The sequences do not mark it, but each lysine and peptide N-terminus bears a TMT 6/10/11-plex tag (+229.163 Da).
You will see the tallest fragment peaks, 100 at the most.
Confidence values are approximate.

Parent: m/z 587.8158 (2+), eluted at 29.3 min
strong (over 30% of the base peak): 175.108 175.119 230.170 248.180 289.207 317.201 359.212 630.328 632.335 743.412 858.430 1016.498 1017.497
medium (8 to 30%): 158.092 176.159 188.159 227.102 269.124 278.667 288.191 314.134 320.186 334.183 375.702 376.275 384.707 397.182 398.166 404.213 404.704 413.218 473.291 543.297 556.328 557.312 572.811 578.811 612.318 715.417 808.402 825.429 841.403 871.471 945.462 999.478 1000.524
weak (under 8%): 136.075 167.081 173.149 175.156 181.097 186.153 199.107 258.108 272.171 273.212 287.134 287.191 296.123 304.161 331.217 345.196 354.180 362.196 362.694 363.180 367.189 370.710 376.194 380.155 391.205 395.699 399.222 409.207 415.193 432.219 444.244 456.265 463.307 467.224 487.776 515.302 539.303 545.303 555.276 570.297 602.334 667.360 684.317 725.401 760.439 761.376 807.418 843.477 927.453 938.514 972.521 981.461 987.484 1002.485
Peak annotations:
175.119 y1 +R
304.161 y2 +E
432.219 y3 +Q
545.303 y4 +L
632.335 y5 +S
761.376 y6 +E
858.430 y7 +P
317.201 b1 +S
543.297 b3 +PE
630.328 b4 +S
743.412 b5 +L
871.471 b6 +Q
158.092 y1-NH3
287.134 y2-NH3
415.193 y3-NH3
841.403 y7-NH3
612.318 b4-H2O
725.401 b5-H2O
289.207 a1
515.302 a3
602.334 a4
715.417 a5
843.477 a6
578.811 precursor-H2O(2+)
296.123 int. PES-H2O
314.134 int. PES
555.276 int. PESLQ
684.317 int. PESLQE
230.170 cleaved tag
Matches:
  SPESLQER	0.99
Molecular formula: C46[13C]4H84N13[15N]O18; From protein: Orcokinin, isoform B (Orcokinin, A0A0B4LHE6); Position in protein: 90-97; Order not shown by the fragments: none

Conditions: The sample comes from Drosophila melanogaster. Sample details: run type: fraction series; strain: w1118; material: thorax (skeletal muscle), male; mixed conditions: age 1 week and 8 weeks; fraction: 1. Protease for the digest: trypsin. Spectra were acquired by HCD fragmentation; the instrument was Orbitrap Fusion.